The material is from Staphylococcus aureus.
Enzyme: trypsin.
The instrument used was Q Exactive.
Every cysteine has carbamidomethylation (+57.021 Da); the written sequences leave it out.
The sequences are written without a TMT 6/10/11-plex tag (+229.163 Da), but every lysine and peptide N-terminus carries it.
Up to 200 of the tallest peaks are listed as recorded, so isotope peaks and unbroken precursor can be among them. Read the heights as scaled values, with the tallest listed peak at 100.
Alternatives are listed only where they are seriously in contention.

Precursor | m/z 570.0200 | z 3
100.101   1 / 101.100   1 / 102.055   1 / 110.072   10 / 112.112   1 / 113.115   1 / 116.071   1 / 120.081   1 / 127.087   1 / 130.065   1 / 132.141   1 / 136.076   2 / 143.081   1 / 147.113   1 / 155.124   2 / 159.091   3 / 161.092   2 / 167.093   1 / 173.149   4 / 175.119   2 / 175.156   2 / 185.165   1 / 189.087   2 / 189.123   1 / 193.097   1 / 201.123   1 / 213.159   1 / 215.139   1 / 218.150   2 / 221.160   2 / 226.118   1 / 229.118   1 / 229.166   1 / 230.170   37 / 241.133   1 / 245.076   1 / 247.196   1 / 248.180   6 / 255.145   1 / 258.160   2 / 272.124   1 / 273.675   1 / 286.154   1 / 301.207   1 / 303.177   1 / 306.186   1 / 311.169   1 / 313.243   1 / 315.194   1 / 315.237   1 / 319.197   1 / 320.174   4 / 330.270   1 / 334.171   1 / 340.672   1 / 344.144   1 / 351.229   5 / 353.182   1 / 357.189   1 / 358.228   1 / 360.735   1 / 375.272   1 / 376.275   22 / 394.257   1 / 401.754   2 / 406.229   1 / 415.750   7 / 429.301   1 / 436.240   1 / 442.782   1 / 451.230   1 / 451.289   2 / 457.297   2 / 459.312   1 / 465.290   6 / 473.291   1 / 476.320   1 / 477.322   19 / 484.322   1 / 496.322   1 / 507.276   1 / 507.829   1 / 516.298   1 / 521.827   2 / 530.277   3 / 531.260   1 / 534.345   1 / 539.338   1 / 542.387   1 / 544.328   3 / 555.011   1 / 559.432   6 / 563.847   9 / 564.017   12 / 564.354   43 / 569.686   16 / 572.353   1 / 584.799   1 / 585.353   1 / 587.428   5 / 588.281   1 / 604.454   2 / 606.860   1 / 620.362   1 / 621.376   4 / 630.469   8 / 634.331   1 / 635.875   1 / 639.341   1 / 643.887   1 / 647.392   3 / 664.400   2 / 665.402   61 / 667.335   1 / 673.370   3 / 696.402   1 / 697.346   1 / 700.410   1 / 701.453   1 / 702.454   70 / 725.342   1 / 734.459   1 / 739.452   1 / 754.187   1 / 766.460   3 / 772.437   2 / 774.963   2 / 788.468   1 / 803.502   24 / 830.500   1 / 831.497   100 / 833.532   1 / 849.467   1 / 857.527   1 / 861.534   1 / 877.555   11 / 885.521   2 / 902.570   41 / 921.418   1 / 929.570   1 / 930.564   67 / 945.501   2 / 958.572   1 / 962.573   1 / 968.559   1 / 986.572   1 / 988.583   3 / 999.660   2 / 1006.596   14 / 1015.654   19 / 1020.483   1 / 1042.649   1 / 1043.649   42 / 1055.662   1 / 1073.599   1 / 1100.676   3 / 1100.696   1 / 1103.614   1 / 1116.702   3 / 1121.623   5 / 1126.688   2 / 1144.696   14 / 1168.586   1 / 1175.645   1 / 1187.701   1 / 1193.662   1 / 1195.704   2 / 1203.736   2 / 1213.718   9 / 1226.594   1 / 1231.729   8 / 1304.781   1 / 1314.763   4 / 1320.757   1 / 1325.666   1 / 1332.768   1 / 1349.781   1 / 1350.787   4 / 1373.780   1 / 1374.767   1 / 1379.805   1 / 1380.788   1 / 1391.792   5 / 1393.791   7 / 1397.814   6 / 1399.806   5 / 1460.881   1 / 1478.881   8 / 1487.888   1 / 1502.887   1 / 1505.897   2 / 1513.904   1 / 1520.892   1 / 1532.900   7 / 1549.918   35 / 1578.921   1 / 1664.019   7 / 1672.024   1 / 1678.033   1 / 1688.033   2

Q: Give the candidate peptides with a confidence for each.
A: KDEVITSTK [confident]

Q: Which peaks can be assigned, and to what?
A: b3 (831.497), b2 (702.454), b4 (930.564), y4 (665.402), y3 (564.354), b5 (1043.649), a4 (902.570), cleaved tag (230.170), a3 (803.502), y1 (376.275), a5 (1015.654), y2 (477.322), y7 (1006.596), b6 (1144.696), p-H2O(3+) (564.017), y6 (877.555), b7-H2O (1213.718), b6-H2O(2+) (563.847), b7 (1231.729), a1 (559.432), b1 (587.428), y8 (1121.623), b8-H2O (1314.763), a6 (1116.702), y4-H2O (647.392), y7-H2O (988.583), b6-H2O (1126.688), a7 (1203.736), int(TS) (189.087), int(TS-CO) (161.092), a8 (1304.781), b8 (1332.768), int(IT) (215.139), int(VI-CO) (185.165), y2-H2O (459.312), int(VI) (213.159), int(DE) (245.076), int(EV-CO) (201.123), y8-H2O (1103.614), int(DEV) (344.144), y3-H2O(2+) (273.675), int(EV) (229.118), imm(E) (102.055)